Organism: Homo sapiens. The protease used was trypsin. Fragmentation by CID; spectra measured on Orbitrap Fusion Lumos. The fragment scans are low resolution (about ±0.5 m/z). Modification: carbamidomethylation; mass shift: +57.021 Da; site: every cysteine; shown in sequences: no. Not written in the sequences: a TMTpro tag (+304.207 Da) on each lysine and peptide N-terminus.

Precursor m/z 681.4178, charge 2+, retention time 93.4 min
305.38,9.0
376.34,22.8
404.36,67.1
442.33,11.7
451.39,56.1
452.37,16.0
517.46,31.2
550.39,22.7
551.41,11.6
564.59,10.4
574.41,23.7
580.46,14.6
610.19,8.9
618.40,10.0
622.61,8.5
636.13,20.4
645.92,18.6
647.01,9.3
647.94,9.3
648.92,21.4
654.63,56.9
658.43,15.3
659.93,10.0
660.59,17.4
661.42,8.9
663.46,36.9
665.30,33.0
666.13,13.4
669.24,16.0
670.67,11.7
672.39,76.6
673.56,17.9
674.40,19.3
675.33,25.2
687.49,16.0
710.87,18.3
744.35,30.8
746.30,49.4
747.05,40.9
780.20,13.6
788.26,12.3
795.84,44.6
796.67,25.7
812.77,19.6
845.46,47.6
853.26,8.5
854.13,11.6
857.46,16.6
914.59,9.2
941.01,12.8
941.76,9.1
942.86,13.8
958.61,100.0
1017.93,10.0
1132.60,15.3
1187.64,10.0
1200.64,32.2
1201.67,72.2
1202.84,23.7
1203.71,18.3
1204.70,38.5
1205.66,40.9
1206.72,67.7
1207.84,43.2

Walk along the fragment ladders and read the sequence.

Precursor m/z = 681.4178, charge = 2+, neutral mass = 1360.821 Da.

Beginning at water plus a proton (19.018), read the y ions from the C-terminus:
y(n) 618.40: +599.38 = residues left unassigned
y(n) 675.33: +56.93 = G
y(n) 845.46: +170.13 = a gap (could be A + V, or G + L/I, in either order)
y(n) 958.61: +113.15 = L/I
Taking the last y ion from MH+ leaves 403.22 = V with the terminal +304.21

b ions: N-terminus first, starting mass one proton (1.007):
b1 404.36: +403.35 = V with the terminal +304.21
b2 517.46: +113.10 = L/I
b3 574.41: +56.95 = G
b4 687.49: +113.08 = L/I
b6 857.46: +169.97 = a gap (could be A + V, or G + L/I, in either order)
b7 914.59: +57.13 = G
b9 1187.64: +273.05 = a gap (could be C(+57.02) + L/I, or S + W, in either order)
End of the b ladder to MH+ - H2O: 156.18 = R

Joining the ladders at b 857.46 and y 618.40: 113.02 = L/I

These steps get as far as VLGLGLG[gap 273.05]R, leaving the gaps open. Read L as L or I.

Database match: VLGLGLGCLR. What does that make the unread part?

- C[+57.0215]L: calculated 273.115, observed 273.05
The whole peptide comes to 1360.819 Da, against 1360.821 measured.

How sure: firm
Ion assignments:
618.40: y5
675.33: y6
845.46: y8
958.61: y9
404.36: b1
517.46: b2
574.41: b3
687.49: b4
857.46: b6
914.59: b7
1187.64: b9
376.34: a1
672.39: parent-H2O²⁺